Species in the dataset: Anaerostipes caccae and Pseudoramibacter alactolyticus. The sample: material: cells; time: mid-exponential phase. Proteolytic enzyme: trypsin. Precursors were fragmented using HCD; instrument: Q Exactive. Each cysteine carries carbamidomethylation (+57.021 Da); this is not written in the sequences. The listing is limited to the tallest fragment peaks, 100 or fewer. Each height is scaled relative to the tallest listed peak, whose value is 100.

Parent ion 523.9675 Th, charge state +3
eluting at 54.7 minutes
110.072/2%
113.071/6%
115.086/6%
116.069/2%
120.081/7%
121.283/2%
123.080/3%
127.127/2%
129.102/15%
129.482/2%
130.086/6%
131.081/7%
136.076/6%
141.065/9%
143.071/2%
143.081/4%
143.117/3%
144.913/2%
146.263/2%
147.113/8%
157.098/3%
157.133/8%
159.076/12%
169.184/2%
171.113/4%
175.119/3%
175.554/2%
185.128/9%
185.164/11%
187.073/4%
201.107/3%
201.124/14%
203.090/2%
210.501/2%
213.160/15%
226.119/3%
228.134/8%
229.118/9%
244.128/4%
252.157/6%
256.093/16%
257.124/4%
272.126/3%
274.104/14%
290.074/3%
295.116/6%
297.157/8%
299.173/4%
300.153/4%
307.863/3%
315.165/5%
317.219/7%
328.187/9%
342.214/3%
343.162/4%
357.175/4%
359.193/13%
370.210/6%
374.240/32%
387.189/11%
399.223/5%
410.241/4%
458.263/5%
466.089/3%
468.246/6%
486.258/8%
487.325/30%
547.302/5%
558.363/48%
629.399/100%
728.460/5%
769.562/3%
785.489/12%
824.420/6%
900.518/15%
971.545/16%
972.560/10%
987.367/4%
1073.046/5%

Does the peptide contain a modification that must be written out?
No, none to report.

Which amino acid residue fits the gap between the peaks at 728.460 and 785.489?
Observed 57.029, residue mass 57.021, matched to glycine (G).

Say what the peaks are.
- 147.11: y1+ +K
- 317.22: y3+ +GL
- 374.24: y4+ +G
- 487.33: y5+ +L
- 558.36: y6+ +A
- 629.40: y7+ +A
- 728.46: y8+ +V
- 785.49: y9+ +G
- 900.52: y10+ +D
- 971.55: y11+ +A
- 159.08: b2+ +GT
- 274.10: b3+ +D
- 387.19: b4+ +I
- 486.26: b5+ +V
- 129.10: y1-H2O+
- 130.09: y1-NH3+
- 141.07: b2-H2O+
- 256.09: b3-H2O+
- 468.25: b5-H2O+
- 824.42: b9-H2O+
- 131.08: a2+
- 359.19: a4+
- 458.26: a5+
- 115.09: AA-CO internal
- 143.08: AA internal
- 143.12: VA-CO internal
- 157.10: GV internal
- 157.13: LA-CO internal
- 171.11: VA internal
- 185.13: LA internal
- 185.16: IV-CO internal
- 187.07: AD internal
- 201.12: DI-CO internal
- 213.16: IV internal
- 228.13: GVA internal
- 229.12: DI internal
- 272.13: DGV internal
- 299.17: GVAA internal
- 300.15: LAD internal
- 328.19: DIV internal
- 343.16: ADGV internal
- 357.18: LADG internal
- 399.22: VLAD internal

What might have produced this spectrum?
GTDIVLADGVAALGGLK
Posterior probability: 99%

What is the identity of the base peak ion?
For m/z 629.399, the assignment is y7+: the last 7 residues (AALGGLK), charge 1+.